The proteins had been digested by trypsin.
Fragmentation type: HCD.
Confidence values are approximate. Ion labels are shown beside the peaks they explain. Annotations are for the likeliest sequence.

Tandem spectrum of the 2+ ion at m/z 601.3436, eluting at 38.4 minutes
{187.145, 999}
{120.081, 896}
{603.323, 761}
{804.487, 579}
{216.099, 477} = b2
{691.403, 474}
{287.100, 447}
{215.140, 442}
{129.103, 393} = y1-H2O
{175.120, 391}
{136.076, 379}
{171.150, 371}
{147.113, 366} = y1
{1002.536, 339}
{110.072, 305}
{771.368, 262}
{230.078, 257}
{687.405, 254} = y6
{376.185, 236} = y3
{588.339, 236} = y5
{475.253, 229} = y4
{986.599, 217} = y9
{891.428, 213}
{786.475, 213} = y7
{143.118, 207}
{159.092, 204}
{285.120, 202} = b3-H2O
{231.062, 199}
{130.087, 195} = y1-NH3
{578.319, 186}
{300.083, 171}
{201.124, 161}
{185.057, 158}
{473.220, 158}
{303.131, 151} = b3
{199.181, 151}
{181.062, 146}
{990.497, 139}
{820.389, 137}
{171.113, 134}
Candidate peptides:
  SQSLVVLVNDK	high, 99%
PTMs: none; Molecular formula: C52H92N14O18; Bond coverage: 8 of 10; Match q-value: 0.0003; Order not shown by the fragments: S1-Q2, N9-D10